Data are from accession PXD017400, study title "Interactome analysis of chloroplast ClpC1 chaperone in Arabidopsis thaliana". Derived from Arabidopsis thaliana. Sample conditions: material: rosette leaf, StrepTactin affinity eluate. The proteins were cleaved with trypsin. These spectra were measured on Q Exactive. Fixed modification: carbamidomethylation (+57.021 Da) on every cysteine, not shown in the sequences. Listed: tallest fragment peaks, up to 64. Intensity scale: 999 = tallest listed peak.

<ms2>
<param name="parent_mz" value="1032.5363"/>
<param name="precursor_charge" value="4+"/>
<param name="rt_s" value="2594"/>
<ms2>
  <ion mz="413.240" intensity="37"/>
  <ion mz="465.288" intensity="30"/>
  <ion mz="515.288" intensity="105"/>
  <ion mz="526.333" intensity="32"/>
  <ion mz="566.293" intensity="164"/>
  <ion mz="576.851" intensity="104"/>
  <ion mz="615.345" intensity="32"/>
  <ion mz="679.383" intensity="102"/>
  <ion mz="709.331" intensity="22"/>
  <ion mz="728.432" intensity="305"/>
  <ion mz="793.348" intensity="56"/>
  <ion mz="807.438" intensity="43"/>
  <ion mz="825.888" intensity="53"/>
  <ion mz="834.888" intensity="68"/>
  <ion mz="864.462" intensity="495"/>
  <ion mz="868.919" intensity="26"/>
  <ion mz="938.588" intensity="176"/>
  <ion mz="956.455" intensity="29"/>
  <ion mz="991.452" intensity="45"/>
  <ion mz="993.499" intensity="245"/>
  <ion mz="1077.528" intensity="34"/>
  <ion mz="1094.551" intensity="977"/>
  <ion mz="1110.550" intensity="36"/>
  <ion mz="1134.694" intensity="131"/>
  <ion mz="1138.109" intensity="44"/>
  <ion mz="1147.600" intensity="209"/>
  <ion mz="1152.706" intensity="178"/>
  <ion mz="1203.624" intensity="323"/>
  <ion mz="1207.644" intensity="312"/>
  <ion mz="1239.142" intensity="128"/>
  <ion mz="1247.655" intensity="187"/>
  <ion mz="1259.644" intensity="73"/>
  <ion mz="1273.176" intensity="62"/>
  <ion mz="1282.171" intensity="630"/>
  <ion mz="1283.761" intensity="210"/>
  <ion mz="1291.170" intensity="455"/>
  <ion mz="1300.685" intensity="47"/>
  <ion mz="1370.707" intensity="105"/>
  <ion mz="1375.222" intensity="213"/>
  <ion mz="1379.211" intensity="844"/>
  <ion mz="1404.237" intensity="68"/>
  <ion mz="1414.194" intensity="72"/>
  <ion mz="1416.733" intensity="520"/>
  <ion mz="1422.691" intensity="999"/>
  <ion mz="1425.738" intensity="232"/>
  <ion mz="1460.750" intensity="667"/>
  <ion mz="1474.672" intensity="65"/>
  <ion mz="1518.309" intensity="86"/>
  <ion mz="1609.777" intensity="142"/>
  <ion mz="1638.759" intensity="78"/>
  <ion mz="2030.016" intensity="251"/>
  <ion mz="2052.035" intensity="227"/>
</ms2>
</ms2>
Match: KGSITQIPILTMPNDDITHPTPDLTGYITEGQIYIDR (good, 90%)
Formula: C183H292N46O60S | Calculated monoisotopic mass: 4126.0933 Da | Mass error: +5.5 ppm | Backbone bonds with an ion: 16 of 36 | Residues the ladder does not order: K1-Q6, P13-D15, D16-H19, P20-G26, Y34-R37
Fragment annotation: 413.240 = b(8)^2+; 526.333 = b(10)^2+; 566.293 = y(4); 576.851 = b(11)^2+; 615.345 = b(6); 679.383 = y(5); 728.432 = b(7); 807.438 = y(6); 864.462 = y(7); 993.499 = y(8); 1077.528 = y(9)-NH3; 1094.551 = y(9); 1134.694 = b(11)-H2O; 1152.706 = b(11); 1207.644 = y(10); 1259.644 = y(22)^2+; 1283.761 = b(12); 1291.170 = b(24)-H2O^2+; 1370.707 = y(11); 1379.211 = b(26)^2+; 1414.194 = y(25)-NH3^2+; 1422.691 = y(25)^2+; 1460.750 = b(27)^2+; 2052.035 = y(18)